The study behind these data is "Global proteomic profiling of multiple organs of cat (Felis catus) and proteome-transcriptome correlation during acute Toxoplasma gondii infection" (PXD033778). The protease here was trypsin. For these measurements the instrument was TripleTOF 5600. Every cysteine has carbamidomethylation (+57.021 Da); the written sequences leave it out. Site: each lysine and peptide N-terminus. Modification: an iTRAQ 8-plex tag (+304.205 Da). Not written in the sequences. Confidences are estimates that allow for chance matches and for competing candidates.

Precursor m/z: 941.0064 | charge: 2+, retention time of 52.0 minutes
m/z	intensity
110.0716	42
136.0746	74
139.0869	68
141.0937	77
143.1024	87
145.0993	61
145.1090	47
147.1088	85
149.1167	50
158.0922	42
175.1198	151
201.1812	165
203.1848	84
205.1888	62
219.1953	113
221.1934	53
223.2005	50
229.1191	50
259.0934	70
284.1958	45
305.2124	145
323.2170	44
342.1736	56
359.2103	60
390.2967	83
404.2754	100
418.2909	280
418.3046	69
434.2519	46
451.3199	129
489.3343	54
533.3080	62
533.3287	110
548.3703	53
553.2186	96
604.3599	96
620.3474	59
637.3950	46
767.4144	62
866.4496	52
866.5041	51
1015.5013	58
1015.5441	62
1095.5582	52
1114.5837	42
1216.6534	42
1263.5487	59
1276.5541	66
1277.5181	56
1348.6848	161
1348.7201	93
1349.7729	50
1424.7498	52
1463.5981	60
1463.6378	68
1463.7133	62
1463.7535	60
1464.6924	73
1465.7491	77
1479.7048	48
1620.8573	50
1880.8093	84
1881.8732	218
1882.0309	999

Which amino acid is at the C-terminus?
Arginine (R).

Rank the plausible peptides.
LDSFVTQWLQPSR, 99%

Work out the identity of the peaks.
b1 (418.2909), y11 (1348.6848), y1 (175.1198), tag ion (305.2124), b2 (533.3287), a1 (390.2967), y12 (1463.7133), b4 (767.4144), y8 (1015.5441), y3 (359.2103), b3 (620.3474), y3-NH3 (342.1736), b5 (866.5041), y1-NH3 (158.0922), y9 (1114.5837)

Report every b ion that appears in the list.
b1, b2, b3, b4 and b5.

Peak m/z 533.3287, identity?
It is b2 at m/z 533.3287: the first 2 residues (LD), charge 1+.

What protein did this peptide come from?
Ubiquitin-like domain-containing protein (OASL, A0ABI7YZC6), residues 15 to 27.

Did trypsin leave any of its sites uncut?
There are none.